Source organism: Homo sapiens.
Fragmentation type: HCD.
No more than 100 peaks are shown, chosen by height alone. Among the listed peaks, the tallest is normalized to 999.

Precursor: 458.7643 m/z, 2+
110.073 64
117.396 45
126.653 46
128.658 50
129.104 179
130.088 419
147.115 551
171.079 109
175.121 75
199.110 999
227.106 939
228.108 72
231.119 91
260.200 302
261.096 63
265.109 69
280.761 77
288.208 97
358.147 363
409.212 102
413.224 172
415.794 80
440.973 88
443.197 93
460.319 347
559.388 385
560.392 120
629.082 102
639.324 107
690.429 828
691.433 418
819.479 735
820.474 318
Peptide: PEMVSLLK (firm)
Mods: none | Precursor mass error: +4.5 ppm | Backbone bonds with an ion: 5 of 7 | Protein's organism: Homo sapiens
Assigned peaks: y(1) at 147.115; y(2) at 260.200; y(5) at 559.388; y(6) at 690.429; y(7) at 819.479; b(2) at 227.106; b(3) at 358.147; y(1)-H2O at 129.104; y(1)-NH3 at 130.088; b(6)-H2O at 639.324; a(2) at 199.110; internal-MV at 231.119; b(2) iso1 at 228.108; y(5) iso1 at 560.392; y(6) iso1 at 691.433